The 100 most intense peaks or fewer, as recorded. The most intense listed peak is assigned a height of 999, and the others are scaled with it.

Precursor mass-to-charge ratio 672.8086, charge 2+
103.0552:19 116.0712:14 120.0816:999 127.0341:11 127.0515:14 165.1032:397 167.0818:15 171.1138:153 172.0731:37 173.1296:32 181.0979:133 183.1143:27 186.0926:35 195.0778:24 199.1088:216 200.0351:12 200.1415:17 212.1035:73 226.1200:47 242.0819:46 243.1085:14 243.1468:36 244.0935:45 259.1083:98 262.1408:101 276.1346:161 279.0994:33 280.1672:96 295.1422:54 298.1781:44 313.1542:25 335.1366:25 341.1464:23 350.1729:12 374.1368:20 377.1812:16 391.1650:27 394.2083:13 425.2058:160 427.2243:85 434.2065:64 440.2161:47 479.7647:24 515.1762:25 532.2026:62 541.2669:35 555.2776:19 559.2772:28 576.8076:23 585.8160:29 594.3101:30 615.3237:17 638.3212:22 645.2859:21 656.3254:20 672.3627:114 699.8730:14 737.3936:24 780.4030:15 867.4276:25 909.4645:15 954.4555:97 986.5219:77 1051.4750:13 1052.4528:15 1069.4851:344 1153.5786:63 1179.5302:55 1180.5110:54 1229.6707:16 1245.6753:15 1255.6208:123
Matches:
1) FQDSSNQIYDK (0.99)
Formula: C58H85N15O22; Monoisotopic mass: 1343.5994 Da; Precursor error: +2.4 ppm; Backbone bonds with an ion: 6 of 10; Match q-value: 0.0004; Protein match: Uncharacterized protein YhgE (yhgE, P32399); Protein positions: 246-256; Protein's organism: Bacillus subtilis; Stretches of unproven order: F1-Q2, N6-I8, D10-K11
Explained peaks: 120.0816 [F immonium] | 243.1085 [internal-NQ] | 244.0935 [internal-QD] | 259.1083 [b2-NH3] | 262.1408 [y2] | 276.1346 [b2] | 279.0994 [internal-YD] | 374.1368 [b3-NH3] | 391.1650 [b3] | 425.2058 [y3] | 780.4030 [y6] | 867.4276 [y7] | 954.4555 [y8] | 1051.4750 [y9-H2O] | 1052.4528 [y9-NH3] | 1069.4851 [y9] | 1179.5302 [y10-H2O] | 1180.5110 [b10-H2O]

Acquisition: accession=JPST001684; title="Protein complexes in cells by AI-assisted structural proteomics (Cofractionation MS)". Derived from Bacillus subtilis subsp. subtilis str. 168. Experimental condition: strain: 168. Cleavage enzyme: trypsin. The instrument used was Q Exactive.